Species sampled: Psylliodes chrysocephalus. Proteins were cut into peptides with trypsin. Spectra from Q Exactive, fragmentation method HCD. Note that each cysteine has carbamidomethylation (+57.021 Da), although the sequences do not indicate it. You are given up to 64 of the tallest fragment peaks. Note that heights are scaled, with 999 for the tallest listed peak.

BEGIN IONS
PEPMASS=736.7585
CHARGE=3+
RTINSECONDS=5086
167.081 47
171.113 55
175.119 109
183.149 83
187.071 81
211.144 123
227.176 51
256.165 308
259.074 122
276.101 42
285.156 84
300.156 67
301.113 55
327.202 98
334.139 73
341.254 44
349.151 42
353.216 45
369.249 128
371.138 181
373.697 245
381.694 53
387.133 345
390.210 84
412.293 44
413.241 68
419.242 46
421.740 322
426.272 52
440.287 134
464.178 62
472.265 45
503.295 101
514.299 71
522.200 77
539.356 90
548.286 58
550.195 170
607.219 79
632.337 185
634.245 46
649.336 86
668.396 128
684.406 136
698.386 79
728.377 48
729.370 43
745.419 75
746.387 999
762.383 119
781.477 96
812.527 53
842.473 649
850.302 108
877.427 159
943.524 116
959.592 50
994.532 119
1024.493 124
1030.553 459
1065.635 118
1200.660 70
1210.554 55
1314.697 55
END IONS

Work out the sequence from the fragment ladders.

The neutral mass calculated from the precursor m/z 736.7585 and charge 3+ is 2207.254 Da.

y series | from C-terminus | start H2O + H+ (19.018):
y1 175.119: +156.101 = R
y3 390.210: +215.091 = a gap that could be N + T, or Q + S
y4 503.295: +113.085 = L/I
y5 632.337: +129.042 = E
y6 745.419: +113.082 = L/I
y7 842.473: +97.054 = P
y8 943.524: +101.051 = T
y9 1030.553: +87.029 = S
y11 1200.660: +170.107 = a gap that could be A + V, or G + L/I
y12 1314.697: +114.037 = N
From the final y ion to the full peptide (MH+): 893.56 = a gap of unknown composition

b series | from N-terminus | start H+ (1.007):
b ion 256.165: +255.158 = a gap that could be R + V
b ion 369.249: +113.084 = L/I
b ion 440.287: +71.038 = A
b ion 539.356: +99.069 = V
b ion 668.396: +129.040 = E
b ion 781.477: +113.081 = L/I
b ion 1065.635: +284.158 = a gap that could be Q + R

Across the two ladders, b 781.477 to the complement of y 1314.697: 113.09 = L/I
Across the two ladders, b 1065.635 to the complement of y 1200.660: 57.03 = G
Across the two ladders, b 1065.635 to the complement of y 1030.553: 113.08 = L/I

Partial sequence: {255.158}LAVELLNGLSTPLEL{215.091}R. Read L as L or I.

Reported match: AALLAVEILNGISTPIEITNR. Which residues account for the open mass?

255.158: AAL, 255.158 by calculation
215.091: TN, 215.091 by calculation
Its calculated mass is 2207.253 Da, and the precursor gives 2207.254.

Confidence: near certain
Annotated peaks:
m/z 171.113: int. AV
m/z 175.119: y(1)
m/z 183.149: int. PI-CO
m/z 211.144: int. PI
m/z 227.176: int. LL
m/z 256.165: b(3)
m/z 285.156: int. LNG
m/z 300.156: int. AVE
m/z 341.254: a(4)
m/z 369.249: b(4)
m/z 390.210: y(3)
m/z 412.293: a(5)
m/z 413.241: int. LAVE
m/z 421.740: y(7)²⁺
m/z 440.287: b(5)
m/z 472.265: y(8)²⁺
m/z 503.295: y(4)
m/z 539.356: b(6)
m/z 632.337: y(5)
m/z 649.336: y(12)-NH3²⁺
m/z 668.396: b(7)
m/z 745.419: y(6)
m/z 781.477: b(8)
m/z 842.473: y(7)
m/z 943.524: y(8)
m/z 1030.553: y(9)
m/z 1065.635: b(11)
m/z 1200.660: y(11)
m/z 1314.697: y(12)